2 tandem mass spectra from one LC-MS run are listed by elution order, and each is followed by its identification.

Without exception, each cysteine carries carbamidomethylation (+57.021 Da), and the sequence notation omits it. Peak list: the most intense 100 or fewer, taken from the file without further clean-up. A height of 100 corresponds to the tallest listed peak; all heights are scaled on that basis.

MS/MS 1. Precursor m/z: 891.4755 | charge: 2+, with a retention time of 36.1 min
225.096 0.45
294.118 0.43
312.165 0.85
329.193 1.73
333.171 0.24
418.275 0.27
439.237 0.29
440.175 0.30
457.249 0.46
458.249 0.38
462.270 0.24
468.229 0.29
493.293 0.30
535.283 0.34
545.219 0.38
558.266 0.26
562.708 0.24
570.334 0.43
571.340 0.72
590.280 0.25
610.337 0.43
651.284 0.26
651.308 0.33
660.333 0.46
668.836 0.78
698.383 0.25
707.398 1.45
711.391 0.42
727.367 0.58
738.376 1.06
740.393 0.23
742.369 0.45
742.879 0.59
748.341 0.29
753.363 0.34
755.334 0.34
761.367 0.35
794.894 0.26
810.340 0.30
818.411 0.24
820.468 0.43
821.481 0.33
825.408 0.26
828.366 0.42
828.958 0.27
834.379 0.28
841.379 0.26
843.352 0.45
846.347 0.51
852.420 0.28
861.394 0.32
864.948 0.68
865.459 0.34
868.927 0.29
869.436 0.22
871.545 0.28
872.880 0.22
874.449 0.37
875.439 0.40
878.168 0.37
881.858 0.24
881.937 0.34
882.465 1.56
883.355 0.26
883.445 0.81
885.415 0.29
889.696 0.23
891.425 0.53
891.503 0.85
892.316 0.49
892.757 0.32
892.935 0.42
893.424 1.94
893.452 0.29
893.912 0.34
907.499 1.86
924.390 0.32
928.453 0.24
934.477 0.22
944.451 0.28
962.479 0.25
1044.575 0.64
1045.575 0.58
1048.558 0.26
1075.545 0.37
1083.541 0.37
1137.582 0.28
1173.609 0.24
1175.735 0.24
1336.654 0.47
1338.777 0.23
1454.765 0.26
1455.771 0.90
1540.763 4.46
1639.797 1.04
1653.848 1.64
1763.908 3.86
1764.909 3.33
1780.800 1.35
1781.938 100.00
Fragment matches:
mz,ion
329.193,y3
457.249,y4
570.334,y5
707.398,y6
820.468,y7
907.499,y8
1044.575,y9
1173.609,y10
1336.654,y11
668.836,y11^2
742.369,y12^2
1540.763,y13
1653.848,y14
738.376,b6
875.439,b7
962.479,b8
1075.545,b9
312.165,y3-NH3
439.237,y4-H2O
660.333,y11-NH3^2
818.411,y14-H2O^2
944.451,b8-H2O
934.477,a8
882.465,prec-H2O^2
1781.938,prec
1045.575,y9 13C
Best hit: KLGFYEHSLHLQPGR, high
PTMs: none
Calculated mass: 1780.9373 Da
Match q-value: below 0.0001
Precursor neutral mass: 1780.936 Da

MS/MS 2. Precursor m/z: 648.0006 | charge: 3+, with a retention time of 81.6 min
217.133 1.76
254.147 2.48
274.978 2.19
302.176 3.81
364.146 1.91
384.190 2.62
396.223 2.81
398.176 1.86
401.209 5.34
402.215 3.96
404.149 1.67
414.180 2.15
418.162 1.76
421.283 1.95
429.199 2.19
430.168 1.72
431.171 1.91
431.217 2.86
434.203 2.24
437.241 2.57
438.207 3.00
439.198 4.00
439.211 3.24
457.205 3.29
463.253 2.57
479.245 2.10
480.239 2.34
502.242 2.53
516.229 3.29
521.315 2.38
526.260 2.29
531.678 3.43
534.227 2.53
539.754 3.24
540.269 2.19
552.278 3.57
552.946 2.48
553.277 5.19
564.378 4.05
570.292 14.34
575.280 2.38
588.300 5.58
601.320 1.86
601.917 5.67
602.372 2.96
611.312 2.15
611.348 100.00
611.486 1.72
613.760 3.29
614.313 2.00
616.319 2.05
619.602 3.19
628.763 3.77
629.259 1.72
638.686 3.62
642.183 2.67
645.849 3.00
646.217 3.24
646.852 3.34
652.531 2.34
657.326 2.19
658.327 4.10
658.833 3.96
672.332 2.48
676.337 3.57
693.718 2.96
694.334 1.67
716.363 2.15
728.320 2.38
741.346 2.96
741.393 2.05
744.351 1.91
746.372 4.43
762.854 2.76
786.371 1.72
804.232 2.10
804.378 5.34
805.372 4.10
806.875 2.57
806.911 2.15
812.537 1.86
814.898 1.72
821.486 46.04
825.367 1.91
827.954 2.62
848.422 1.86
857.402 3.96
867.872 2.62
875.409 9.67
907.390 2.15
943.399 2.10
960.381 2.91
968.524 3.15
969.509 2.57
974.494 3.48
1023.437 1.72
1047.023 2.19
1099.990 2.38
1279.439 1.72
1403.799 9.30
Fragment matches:
mz,ion
401.209,y3
611.348,y5
821.486,y7
968.524,y8
588.300,b5
804.378,b7
875.409,b8
974.494,b9
384.190,y3-NH3
457.205,b4-H2O
570.292,b5-H2O
657.326,b6-H2O
786.371,b7-H2O
857.402,b8-H2O
437.241,int PLPE
Best hit: EPFTLSEAVM[Oxidation]PIPLPER, high
PTMs: oxidation on M10
Calculated mass: 1940.9918 Da
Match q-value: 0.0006
Precursor neutral mass: 1940.980 Da

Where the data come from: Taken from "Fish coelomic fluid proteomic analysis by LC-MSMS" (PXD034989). Cleavage enzyme: trypsin. Tandem mass spectra were obtained on timsTOF Pro.